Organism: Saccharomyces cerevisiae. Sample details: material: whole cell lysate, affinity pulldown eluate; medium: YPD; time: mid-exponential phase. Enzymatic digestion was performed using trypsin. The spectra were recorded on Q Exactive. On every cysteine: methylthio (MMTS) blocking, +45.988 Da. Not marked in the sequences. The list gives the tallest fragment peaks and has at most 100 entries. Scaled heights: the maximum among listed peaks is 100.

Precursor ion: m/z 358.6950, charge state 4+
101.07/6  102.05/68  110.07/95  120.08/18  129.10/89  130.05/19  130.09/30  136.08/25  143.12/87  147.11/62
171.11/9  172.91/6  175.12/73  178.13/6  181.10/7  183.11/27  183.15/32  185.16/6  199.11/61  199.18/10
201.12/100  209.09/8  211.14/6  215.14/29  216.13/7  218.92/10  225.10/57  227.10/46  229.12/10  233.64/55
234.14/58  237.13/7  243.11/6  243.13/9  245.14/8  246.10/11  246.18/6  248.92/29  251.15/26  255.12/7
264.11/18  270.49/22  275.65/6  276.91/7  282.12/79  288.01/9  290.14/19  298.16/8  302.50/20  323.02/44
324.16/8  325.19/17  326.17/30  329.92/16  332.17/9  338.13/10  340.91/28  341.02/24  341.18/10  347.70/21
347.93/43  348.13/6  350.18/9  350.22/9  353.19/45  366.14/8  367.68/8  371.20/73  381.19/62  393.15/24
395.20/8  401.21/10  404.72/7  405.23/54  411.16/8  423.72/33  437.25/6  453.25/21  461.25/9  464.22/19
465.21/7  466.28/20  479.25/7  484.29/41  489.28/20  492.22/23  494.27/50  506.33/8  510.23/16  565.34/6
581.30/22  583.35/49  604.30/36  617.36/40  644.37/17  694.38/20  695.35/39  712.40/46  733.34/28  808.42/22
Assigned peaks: {"immonium E": 102.05, "immonium H": 110.07, "y1-18": 129.10, "y1-17": 130.09, "y1": 147.11, "y2-18": 216.13, "y4-18^2": 233.64, "y2": 234.14, "b3-18": 264.11, "y7^3": 270.49, "b3": 282.12, "int(SHV)": 324.16, "int(PEV)": 326.17, "y6-18^2": 347.70, "int(HVL)": 350.22, "y3-18": 353.19, "y3": 371.20, "b4": 381.19, "y7^2": 405.23, "int(SHVL)": 437.25, "y4-18": 466.28, "y4": 484.29, "b5": 494.27, "y5-18": 565.34, "y5": 583.35, "y6-18": 694.38, "y6": 712.40}
Rank 1: GSHVLEPEVIHSK [99%]
Modifications: none | Calculated mass: 1430.7518 Da | Matched intensity: 43% | Bonds covered: 10 of 12 | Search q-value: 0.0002 | Protein: Sphingoid long chain base kinase 4 (LCB4, Q12246) | Position in protein: 559-571 | Protein's organism: Saccharomyces cerevisiae | Neutral mass: 1430.751 Da